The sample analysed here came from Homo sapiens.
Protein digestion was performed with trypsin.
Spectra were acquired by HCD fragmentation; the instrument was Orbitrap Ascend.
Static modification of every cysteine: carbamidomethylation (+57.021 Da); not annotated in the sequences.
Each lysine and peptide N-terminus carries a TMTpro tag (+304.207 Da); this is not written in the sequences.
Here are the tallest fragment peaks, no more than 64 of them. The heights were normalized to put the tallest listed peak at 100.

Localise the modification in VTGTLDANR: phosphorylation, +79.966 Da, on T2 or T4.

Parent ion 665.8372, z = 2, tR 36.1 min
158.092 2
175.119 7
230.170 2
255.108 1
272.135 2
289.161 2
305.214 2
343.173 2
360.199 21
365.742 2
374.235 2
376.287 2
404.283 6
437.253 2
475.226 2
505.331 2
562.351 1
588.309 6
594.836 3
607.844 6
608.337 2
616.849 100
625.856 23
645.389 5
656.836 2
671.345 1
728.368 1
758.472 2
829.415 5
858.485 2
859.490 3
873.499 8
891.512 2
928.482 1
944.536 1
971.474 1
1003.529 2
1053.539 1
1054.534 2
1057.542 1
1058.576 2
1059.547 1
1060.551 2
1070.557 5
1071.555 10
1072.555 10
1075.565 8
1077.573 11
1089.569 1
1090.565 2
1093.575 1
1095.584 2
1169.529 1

The signal assigned to b2+ at 505.331 and b3+ at 562.351 is compatible with T4 and not with T2. The residue carrying it is T4: VTGT(ph)LDANR.

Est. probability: 0.99
Assigned peaks: 158.09: y1-NH3+, 175.12: y1+, 272.14: y2-NH3+, 289.16: y2+, 305.21: tag ion, 343.17: y3-NH3+, 360.20: y3+, 376.29: a1+, 404.28: b1+, 475.23: y4+, 505.33: b2+, 562.35: b3+, 588.31: y5+, 616.85: precursor-H3PO4++, 645.39: b4-H3PO4+, 656.84: precursor-H2O++, 671.35: y6-H3PO4+, 728.37: y7-H3PO4+, 758.47: b5-H3PO4+, 829.42: y8-H3PO4+, 873.50: b6-H3PO4+, 944.54: b7-H3PO4+, 971.47: b6+, 1058.58: b8-H3PO4+